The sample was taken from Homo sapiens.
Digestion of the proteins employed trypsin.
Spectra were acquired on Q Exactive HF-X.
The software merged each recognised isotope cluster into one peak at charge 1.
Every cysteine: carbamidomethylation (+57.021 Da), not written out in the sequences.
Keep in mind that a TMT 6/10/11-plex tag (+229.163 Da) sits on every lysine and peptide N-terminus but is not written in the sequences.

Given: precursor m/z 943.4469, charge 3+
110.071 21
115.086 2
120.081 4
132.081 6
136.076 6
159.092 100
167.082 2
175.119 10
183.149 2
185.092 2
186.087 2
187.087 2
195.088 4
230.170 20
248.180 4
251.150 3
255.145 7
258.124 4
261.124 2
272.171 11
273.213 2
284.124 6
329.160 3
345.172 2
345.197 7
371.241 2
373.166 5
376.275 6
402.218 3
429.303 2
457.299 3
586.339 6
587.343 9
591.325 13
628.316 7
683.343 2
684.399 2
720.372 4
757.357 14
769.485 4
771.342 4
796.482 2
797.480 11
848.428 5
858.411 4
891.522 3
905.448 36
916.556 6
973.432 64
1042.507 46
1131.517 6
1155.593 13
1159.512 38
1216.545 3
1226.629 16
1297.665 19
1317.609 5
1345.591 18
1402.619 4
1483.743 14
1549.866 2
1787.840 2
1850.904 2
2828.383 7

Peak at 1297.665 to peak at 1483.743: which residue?
The step is 186.078; tryptophan (W) has residue mass 186.079 and matches it.

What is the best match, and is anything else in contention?
DGPEETDWWWAALHGQEGYVPR 0.99

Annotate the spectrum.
{"110.071": "imm. H", "136.076": "imm. Y", "159.092": "imm. W", "175.119": "y_1", "186.087": "internal-GQ", "195.088": "internal-HG", "230.170": "cleaved tag", "251.150": "internal-LH", "255.145": "y_2-NH3", "258.124": "internal-WA", "272.171": "y_2", "284.124": "internal-GPE", "329.160": "internal-WAA", "345.172": "internal-WW-CO", "345.197": "b_1", "371.241": "y_3", "373.166": "internal-WW", "402.218": "b_2", "591.325": "y_5", "628.316": "b_4", "720.372": "y_6", "757.357": "b_5", "848.428": "y_7", "858.411": "b_6", "905.448": "y_8", "973.432": "b_7", "1042.507": "y_9", "1131.517": "a_8", "1155.593": "y_10", "1159.512": "b_8", "1226.629": "y_11", "1297.665": "y_12", "1345.591": "b_9", "1483.743": "y_13"}

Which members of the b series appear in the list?
b1, b2, b4, b5, b6, b7, b8 and b9.

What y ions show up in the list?
y1, y2, y3, y5, y6, y7, y8, y9, y10, y11, y12 and y13.